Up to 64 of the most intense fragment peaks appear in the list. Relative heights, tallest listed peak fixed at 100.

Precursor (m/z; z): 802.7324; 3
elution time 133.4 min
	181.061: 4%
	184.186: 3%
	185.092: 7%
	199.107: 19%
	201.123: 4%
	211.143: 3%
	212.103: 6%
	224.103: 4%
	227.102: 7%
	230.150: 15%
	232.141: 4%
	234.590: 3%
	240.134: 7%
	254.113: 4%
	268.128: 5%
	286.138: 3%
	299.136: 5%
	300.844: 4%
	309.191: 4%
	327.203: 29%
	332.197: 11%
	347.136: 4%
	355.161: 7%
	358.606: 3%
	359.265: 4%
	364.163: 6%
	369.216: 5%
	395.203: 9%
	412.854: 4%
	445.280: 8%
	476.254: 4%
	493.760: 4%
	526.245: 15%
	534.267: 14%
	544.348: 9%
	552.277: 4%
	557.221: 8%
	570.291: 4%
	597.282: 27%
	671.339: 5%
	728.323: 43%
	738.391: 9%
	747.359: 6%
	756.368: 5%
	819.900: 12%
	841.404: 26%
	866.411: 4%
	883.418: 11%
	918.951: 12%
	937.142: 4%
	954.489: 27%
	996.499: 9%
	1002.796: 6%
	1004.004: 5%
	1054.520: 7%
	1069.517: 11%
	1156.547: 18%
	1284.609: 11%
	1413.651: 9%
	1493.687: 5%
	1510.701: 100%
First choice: GGPSTGLPTKPEQSDLLMAMYGR
Certainty: secure
Mods: none
Calculated monoisotopic mass: 2405.1719 Da
Share of listed intensity explained: 74%
Cleavages seen: 17 of 22
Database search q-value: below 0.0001
Protein match: Alpha oxoglutarate ferredoxin oxidoreductase, alpha subunit (CT0163, Q8KG07)
Location: 353-375
Taxon: Chlorobaculum tepidum
Interpreted peaks:
	181.061: 4% = none
	184.186: 3% = none
	185.092: 7% = int(PS)
	199.107: 19% = int(PT)
	201.123: 4% = none
	211.143: 3% = int(LP)
	212.103: 6% = b3
	224.103: 4% = none
	227.102: 7% = int(PE)
	230.150: 15% = int(TK)
	232.141: 4% = y2
	234.590: 3% = none
	240.134: 7% = none
	254.113: 4% = none
	268.128: 5% = int(PST-H2O)
	286.138: 3% = int(PST)
	299.136: 5% = b4
	300.844: 4% = none
	309.191: 4% = int(PTK-H2O)
	327.203: 29% = int(PTK)
	332.197: 11% = none
	347.136: 4% = none
	355.161: 7% = int(PEQ)
	358.606: 3% = none
	359.265: 4% = none
	364.163: 6% = none
	369.216: 5% = int(TGLP)
	395.203: 9% = y3
	412.854: 4% = none
	445.280: 8% = none
	476.254: 4% = none
	493.760: 4% = none
	526.245: 15% = y4
	534.267: 14% = none
	544.348: 9% = none
	552.277: 4% = b7-H2O
	557.221: 8% = int(PEQSD)
	570.291: 4% = b7
	597.282: 27% = y5
	671.339: 5% = none
	728.323: 43% = y6
	738.391: 9% = none
	747.359: 6% = none
	756.368: 5% = none
	819.900: 12% = y14^2+
	841.404: 26% = y7
	866.411: 4% = none
	883.418: 11% = none
	918.951: 12% = y16^2+
	937.142: 4% = none
	954.489: 27% = y8
	996.499: 9% = none
	1002.796: 6% = none
	1004.004: 5% = y18^2+
	1054.520: 7% = y19^2+
	1069.517: 11% = y9
	1156.547: 18% = y10
	1284.609: 11% = y11
	1413.651: 9% = y12
	1493.687: 5% = y13-NH3
	1510.701: 100% = y13

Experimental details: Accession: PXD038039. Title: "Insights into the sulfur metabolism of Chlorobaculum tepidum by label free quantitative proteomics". The sample under study is from Chlorobaculum tepidum TLS. Sample conditions: material: whole cell lysate; time: 20 hours post incubation. Protease: trypsin. Fragmented using HCD.